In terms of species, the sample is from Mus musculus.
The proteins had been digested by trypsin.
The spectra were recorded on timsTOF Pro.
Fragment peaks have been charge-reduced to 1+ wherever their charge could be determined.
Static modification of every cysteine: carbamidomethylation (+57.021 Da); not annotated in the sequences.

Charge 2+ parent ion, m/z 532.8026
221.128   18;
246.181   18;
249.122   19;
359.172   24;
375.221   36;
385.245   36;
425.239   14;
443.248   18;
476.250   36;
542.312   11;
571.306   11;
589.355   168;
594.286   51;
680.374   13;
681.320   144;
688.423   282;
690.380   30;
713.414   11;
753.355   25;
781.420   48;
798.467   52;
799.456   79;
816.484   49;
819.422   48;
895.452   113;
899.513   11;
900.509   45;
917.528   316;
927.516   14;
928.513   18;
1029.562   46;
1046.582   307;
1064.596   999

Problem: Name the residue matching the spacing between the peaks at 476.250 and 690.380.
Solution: The peaks are 214.130 apart, matching lysine (K) with hydroxyisobutyrylation with residue mass 214.132.

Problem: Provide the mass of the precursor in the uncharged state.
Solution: Multiplying (m/z − 1.00728) by 2 gives a neutral mass of 1063.591 Da.

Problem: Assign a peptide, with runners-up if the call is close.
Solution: FTQVK[hydroxyisobutyryl]EVK (fairly confident, 90%)

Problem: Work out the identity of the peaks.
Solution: a2 at 221.13, y2 at 246.18, b2 at 249.12, b3-H2O at 359.17, y3 at 375.22, int. VK[hydroxyisobutyryl]E-H2O at 425.24, int. VK[hydroxyisobutyryl]E at 443.25, b4 at 476.25, int. QVK[hydroxyisobutyryl]E at 571.31, y4 at 589.36, y5 at 688.42, b5 at 690.38, y6-H2O at 798.47, y6-NH3 at 799.46, y6 at 816.48, b6 at 819.42, y7-H2O at 899.51, y7-NH3 at 900.51, y7 at 917.53, p at 1064.60

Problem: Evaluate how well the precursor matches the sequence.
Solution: The m/z calculates to 532.8030, so the error is -0.7 ppm.